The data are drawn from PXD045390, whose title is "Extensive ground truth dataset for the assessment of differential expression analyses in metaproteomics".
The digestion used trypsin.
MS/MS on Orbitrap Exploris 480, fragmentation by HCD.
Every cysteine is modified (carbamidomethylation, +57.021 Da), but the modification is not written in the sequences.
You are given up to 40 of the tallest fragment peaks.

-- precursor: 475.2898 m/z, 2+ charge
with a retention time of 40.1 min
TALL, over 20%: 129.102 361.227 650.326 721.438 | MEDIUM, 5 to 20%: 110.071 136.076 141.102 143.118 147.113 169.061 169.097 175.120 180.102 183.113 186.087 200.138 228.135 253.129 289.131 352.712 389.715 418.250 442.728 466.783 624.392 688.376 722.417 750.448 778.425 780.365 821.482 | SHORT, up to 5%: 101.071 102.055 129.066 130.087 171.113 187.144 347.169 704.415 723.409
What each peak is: 147.113 -> y1, 750.448 -> y6, 821.482 -> y7, 200.138 -> b2, 129.102 -> y1-H2O, 130.087 -> y1-NH3, 183.113 -> b2-NH3, 466.783 -> parent-NH3++, 102.055 -> imm E, 136.076 -> imm Y
Candidates, best first:
- KAVIYVEK - probable
PTMs: none
Molecular formula: C45H76N10O12
Monoisotopic mass: 948.5644 Da
Explained intensity: 34%
Bonds covered: 3 of 7
Measured neutral mass: 948.565 Da